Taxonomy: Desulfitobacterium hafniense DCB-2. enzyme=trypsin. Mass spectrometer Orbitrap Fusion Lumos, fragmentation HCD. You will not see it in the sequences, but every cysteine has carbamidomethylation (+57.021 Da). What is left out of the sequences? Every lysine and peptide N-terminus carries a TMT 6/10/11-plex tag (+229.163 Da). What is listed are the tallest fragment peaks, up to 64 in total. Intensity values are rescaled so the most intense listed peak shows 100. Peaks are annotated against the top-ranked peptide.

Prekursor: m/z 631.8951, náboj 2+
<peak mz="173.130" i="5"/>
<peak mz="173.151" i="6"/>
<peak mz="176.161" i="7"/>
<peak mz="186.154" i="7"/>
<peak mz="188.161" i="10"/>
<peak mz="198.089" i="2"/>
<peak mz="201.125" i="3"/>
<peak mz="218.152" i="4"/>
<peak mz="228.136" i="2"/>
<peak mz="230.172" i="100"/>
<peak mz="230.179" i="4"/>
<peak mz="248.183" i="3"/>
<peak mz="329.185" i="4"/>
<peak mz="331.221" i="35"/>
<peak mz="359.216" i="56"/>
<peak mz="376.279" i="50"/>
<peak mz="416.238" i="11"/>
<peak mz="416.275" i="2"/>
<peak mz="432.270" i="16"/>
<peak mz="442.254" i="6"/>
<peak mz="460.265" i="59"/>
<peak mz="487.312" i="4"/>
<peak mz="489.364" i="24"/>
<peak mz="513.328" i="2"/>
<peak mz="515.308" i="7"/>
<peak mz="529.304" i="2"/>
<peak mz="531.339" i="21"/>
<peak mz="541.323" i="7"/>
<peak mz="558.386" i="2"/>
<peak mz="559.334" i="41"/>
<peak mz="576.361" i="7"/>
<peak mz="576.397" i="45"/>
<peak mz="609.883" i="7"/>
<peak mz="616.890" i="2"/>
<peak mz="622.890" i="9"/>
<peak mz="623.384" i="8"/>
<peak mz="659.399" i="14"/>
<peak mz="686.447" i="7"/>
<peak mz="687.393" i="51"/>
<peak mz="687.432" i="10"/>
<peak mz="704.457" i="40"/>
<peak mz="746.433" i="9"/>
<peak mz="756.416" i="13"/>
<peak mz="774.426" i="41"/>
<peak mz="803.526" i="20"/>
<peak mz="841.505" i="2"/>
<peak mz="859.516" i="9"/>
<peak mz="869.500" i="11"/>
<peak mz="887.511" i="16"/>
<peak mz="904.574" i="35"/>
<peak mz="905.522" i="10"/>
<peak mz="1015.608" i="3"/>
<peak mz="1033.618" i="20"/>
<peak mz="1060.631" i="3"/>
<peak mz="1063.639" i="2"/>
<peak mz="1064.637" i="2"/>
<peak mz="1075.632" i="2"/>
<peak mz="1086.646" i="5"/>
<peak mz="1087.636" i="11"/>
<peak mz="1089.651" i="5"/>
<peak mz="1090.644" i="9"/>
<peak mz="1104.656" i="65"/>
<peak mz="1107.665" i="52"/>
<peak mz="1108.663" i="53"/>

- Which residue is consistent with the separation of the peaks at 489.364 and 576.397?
  The gap equals 87.033 and corresponds to serine (S), which has a residue mass of 87.032.

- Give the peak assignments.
  376.28 → y1+
489.36 → y2+
576.40 → y3+
704.46 → y4+
803.53 → y5+
904.57 → y6+
359.22 → b1+
460.27 → b2+
559.33 → b3+
687.39 → b4+
774.43 → b5+
887.51 → b6+
558.39 → y3-H2O+
686.45 → y4-H2O+
687.43 → y4-NH3+
442.25 → b2-H2O+
541.32 → b3-H2O+
756.42 → b5-H2O+
869.50 → b6-H2O+
331.22 → a1+
432.27 → a2+
531.34 → a3+
659.40 → a4+
746.43 → a5+
859.52 → a6+
622.89 → prec-H2O++
623.38 → prec-NH3++
173.13 → int. TV-CO
201.13 → int. TV
228.14 → int. VQ
329.19 → int. TVQ
230.17 → cleaved tag

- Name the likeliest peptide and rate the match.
  * ETVQSLK (prob. 99%)

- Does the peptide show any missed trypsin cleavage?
  None were missed.

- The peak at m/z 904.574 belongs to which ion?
  The signal at m/z 904.574 corresponds to y6+, namely the last 6 residues (TVQSLK), charge 1+.

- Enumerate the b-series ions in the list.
  b1, b2, b3, b4, b5 and b6.

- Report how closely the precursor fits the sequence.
  m/z calculated: 631.8896. Resulting error: +8.6 ppm.